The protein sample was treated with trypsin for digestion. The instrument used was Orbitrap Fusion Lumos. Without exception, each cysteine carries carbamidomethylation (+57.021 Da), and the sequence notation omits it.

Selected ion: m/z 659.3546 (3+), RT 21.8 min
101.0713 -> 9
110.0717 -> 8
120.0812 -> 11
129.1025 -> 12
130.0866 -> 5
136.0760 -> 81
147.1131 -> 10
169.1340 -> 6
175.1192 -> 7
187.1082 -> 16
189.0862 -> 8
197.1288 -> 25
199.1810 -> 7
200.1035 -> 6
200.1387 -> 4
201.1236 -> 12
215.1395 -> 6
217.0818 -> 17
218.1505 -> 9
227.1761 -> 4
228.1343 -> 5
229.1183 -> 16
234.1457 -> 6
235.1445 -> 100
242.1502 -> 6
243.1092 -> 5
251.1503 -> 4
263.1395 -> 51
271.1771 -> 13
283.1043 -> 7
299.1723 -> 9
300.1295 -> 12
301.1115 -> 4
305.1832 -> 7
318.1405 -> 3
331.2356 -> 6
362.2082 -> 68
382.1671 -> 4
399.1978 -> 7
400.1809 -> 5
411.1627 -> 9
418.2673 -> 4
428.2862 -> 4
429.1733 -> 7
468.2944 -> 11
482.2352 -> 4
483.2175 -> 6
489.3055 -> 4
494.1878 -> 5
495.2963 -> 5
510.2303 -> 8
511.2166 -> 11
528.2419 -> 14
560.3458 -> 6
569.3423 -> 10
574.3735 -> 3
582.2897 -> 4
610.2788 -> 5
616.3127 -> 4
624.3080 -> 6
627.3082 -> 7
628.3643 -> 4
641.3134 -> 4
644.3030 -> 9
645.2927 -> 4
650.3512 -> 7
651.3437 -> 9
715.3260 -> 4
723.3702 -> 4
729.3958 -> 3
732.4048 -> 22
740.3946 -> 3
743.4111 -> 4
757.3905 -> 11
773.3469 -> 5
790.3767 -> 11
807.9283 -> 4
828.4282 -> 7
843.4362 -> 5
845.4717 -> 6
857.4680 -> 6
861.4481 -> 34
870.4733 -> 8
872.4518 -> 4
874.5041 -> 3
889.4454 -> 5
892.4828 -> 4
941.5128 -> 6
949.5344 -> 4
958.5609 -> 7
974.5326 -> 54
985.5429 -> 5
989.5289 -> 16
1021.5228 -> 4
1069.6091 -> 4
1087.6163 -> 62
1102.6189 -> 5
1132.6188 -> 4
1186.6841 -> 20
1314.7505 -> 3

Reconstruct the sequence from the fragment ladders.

For precursor m/z 659.3546 and charge 3+: neutral mass 1975.042 Da.

y ions in order from the C-terminus, measured from water plus a proton (19.018):
y1 147.1131: +128.0953 = K
y2 218.1505: +71.0374 = A
y3 331.2356: +113.0851 = L/I
y4 468.2944: +137.0588 = H
y5 569.3423: +101.0479 = T
y6 732.4048: +163.0625 = Y
y7 861.4481: +129.0433 = E
y8 974.5326: +113.0845 = L/I
y9 1087.6163: +113.0837 = L/I
y10 1186.6841: +99.0678 = V
y11 1314.7505: +128.0664 = Q
Subtract the last y ion from the whole peptide (MH+): 661.30 = residues not identified by this step

The b series goes from the N-terminus, and its starting value is a proton (1.007):
b2 263.1395: +262.1322 = a gap consistent with V + Y
b3 362.2082: +99.0687 = V
b? 790.3767: +428.1685 = residues not identified by this step
b? 889.4454: +99.0687 = V

Between the cleavages of b 362.2082 and y 1314.7505, by the precursor mass: 300.10 = residues not identified by this step

Putting the steps together: [262.1322 Da]V[300.10 Da]QVLLEYTHLAK. This is not a full sequence. Mass does not tell L from I, so L stands for either.

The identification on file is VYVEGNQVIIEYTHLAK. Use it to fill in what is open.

The gap of 262.1322 is VY, calculated 262.132.
The gap of 300.10 is EGN, calculated 300.107.
Whole peptide: calculated 1975.041 Da, measured 1975.042.

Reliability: 99%
Marked peaks: 235.1445 is a2, 136.0760 is Y immonium, 362.2082 is b3, 1087.6163 is y9, 974.5326 is y8, 263.1395 is b2, 861.4481 is y7, 732.4048 is y6, 1186.6841 is y10, 229.1183 is internal-VE, 201.1236 is y2-NH3, 300.1295 is internal-GNQ, 129.1025 is y1-H2O, 790.3767 is b7, 468.2944 is y4, 569.3423 is y5, 147.1131 is y1, 644.3030 is b6-H2O, 101.0713 is Q immonium, 218.1505 is y2, 110.0717 is H immonium, 429.1733 is internal-EGNQ, 399.1978 is internal-GNQV, 199.1810 is internal-II-CO, 331.2356 is y3, 857.4680 is y15 2+, 843.4362 is y7-H2O, 243.1092 is internal-NQ, 130.0866 is y1-NH3, 400.1809 is internal-VEGN, 228.1343 is internal-QV, 889.4454 is b8, 773.3469 is b7-NH3, 251.1503 is internal-HL, 200.1387 is y2-H2O, 807.9283 is y14 2+, 743.4111 is y13 2+, 227.1761 is internal-II, 1069.6091 is y9-H2O, 645.2927 is b6-NH3, 1314.7505 is y11